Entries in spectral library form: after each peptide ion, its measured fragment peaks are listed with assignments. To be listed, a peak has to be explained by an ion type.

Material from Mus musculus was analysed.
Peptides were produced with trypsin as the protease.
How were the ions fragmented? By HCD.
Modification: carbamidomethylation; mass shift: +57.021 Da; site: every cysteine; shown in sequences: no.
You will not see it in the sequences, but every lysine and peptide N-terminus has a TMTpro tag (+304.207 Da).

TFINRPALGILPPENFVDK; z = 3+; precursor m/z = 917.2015
#1 m/z 120.081 intensidad 7 <F immonium>
#2 m/z 305.215 intensidad 11 <cleaved tag>
#3 m/z 324.156 intensidad 6 <internal-PPE>
#4 m/z 341.146 intensidad 6 <internal-PEN>
#5 m/z 406.263 intensidad 10 <b1>
#6 m/z 438.199 intensidad 9 <internal-PPEN>
#7 m/z 451.321 intensidad 57 <y1>
#8 m/z 468.784 intensidad 6 <b5^2>
#9 m/z 553.332 intensidad 9 <b2>
#10 m/z 566.348 intensidad 37 <y2>
#11 m/z 585.268 intensidad 8 <internal-PPENF>
#12 m/z 625.342 intensidad 100 <y8^2>
#13 m/z 629.369 intensidad 6 <b9-17^2>
#14 m/z 637.882 intensidad 15 <b9^2>
#15 m/z 665.417 intensidad 24 <y3>
#16 m/z 684.336 intensidad 7 <internal-PPENFV>
#17 m/z 694.425 intensidad 40 <b10^2>
#18 m/z 750.966 intensidad 77 <b11^2>
#19 m/z 799.493 intensidad 15 <b12^2>
#20 m/z 812.485 intensidad 13 <y4>
#21 m/z 911.532 intensidad 19 <precursor-17^3>
#22 m/z 919.534 intensidad 10 <b5-17>
#23 m/z 926.529 intensidad 15 <y5>
#24 m/z 936.560 intensidad 8 <b5>
#25 m/z 969.562 intensidad 14 <b15^2>
#26 m/z 1043.097 intensidad 14 <b16^2>
#27 m/z 1055.573 intensidad 6 <y6>
#28 m/z 1092.632 intensidad 6 <b17^2>
#29 m/z 1093.132 intensidad 11 <b17^2 13C>
#30 m/z 1150.144 intensidad 18 <b18^2>
#31 m/z 1150.646 intensidad 29 <b18^2 13C>
#32 m/z 1152.624 intensidad 30 <y7>
#33 m/z 1249.679 intensidad 70 <y8>
#34 m/z 1257.730 intensidad 6 <b9-17>
#35 m/z 1274.755 intensidad 6 <b9>
#36 m/z 1359.848 intensidad 18 <a10>
#37 m/z 1362.762 intensidad 6 <y9>
#38 m/z 1387.845 intensidad 19 <b10>
#39 m/z 1472.933 intensidad 60 <a11>
#40 m/z 1500.928 intensidad 84 <b11>
Estimated probability: 0.99

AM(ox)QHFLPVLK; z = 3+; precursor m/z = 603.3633
#1 m/z 120.081 intensidad 9 <F immonium>
#2 m/z 169.134 intensidad 10 <internal-PV-28>
#3 m/z 197.128 intensidad 6 <internal-PV>
#4 m/z 257.140 intensidad 2 <internal-HF-28>
#5 m/z 285.135 intensidad 2 <internal-HF>
#6 m/z 305.215 intensidad 2 <cleaved tag>
#7 m/z 310.212 intensidad 2 <internal-LPV>
#8 m/z 376.252 intensidad 5 <b1>
#9 m/z 380.766 intensidad 6 <y4^2>
#10 m/z 385.701 intensidad 2 <b4-18^2>
#11 m/z 394.706 intensidad 51 <b4^2>
#12 m/z 437.309 intensidad 1 <y5^2>
#13 m/z 451.320 intensidad 24 <y1>
#14 m/z 459.289 intensidad 3 <b2-64>
#15 m/z 468.240 intensidad 43 <b5^2>
#16 m/z 523.287 intensidad 6 <b2>
#17 m/z 524.782 intensidad 22 <b6^2>
#18 m/z 564.404 intensidad 30 <y2>
#19 m/z 582.031 intensidad 2 <precursor-64^3>
#20 m/z 582.365 intensidad 3 <precursor-64^3 13C>
#21 m/z 587.347 intensidad 11 <b3-64>
#22 m/z 622.843 intensidad 2 <b8^2>
#23 m/z 623.348 intensidad 4 <a3>
#24 m/z 651.346 intensidad 17 <b3>
#25 m/z 663.472 intensidad 9 <y3>
#26 m/z 724.406 intensidad 4 <b4-64>
#27 m/z 760.524 intensidad 100 <y4>
#28 m/z 788.405 intensidad 6 <b4>
#29 m/z 871.475 intensidad 3 <b5-64>
#30 m/z 873.610 intensidad 16 <y5>
#31 m/z 907.478 intensidad 1 <a5>
#32 m/z 935.473 intensidad 4 <b5>
#33 m/z 984.559 intensidad 4 <b6-64>
#34 m/z 1020.677 intensidad 4 <y6>
#35 m/z 1048.556 intensidad 4 <b6>
Estimated probability: 0.99

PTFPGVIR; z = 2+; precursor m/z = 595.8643
#1 m/z 120.081 intensidad 20 <F immonium>
#2 m/z 158.092 intensidad 18 <y1-17>
#3 m/z 175.119 intensidad 100 <y1>
#4 m/z 271.176 intensidad 21 <y5^2>
#5 m/z 305.214 intensidad 31 <cleaved tag>
#6 m/z 503.315 intensidad 25 <b2>
#7 m/z 524.319 intensidad 30 <y5-17>
#8 m/z 541.346 intensidad 38 <y5>
#9 m/z 586.860 intensidad 16 <precursor-18^2>
#10 m/z 622.390 intensidad 15 <a3>
#11 m/z 632.374 intensidad 15 <b3-18>
#12 m/z 650.383 intensidad 81 <b3>
#13 m/z 688.413 intensidad 17 <y6>
#14 m/z 789.461 intensidad 19 <y7>
#15 m/z 804.457 intensidad 53 <b5>
#16 m/z 875.531 intensidad 18 <a6>
#17 m/z 903.526 intensidad 68 <b6>
#18 m/z 1016.611 intensidad 31 <b7>
Estimated probability: 0.99

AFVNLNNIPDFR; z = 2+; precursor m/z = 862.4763
#1 m/z 120.081 intensidad 6 <F immonium>
#2 m/z 157.108 intensidad 5 <y1-18>
#3 m/z 158.092 intensidad 6 <y1-17>
#4 m/z 175.119 intensidad 14 <y1>
#5 m/z 213.086 intensidad 6 <internal-PD>
#6 m/z 305.215 intensidad 21 <cleaved tag>
#7 m/z 322.187 intensidad 100 <y2>
#8 m/z 376.252 intensidad 14 <b1>
#9 m/z 517.240 intensidad 14 <y4-17>
#10 m/z 523.320 intensidad 19 <b2>
#11 m/z 534.267 intensidad 13 <y4>
#12 m/z 622.388 intensidad 13 <b3>
#13 m/z 736.431 intensidad 14 <b4>
#14 m/z 761.397 intensidad 5 <y6>
#15 m/z 853.965 intensidad 5 <precursor-17^2>
#16 m/z 963.557 intensidad 7 <b6>
#17 m/z 988.512 intensidad 7 <y8>
#18 m/z 1077.598 intensidad 22 <b7>
#19 m/z 1190.685 intensidad 17 <b8>
#20 m/z 1201.637 intensidad 8 <y10>
#21 m/z 1348.702 intensidad 15 <y11>
#22 m/z 1385.748 intensidad 8 <b10-17>
#23 m/z 1402.770 intensidad 12 <b10>
Estimated probability: 0.99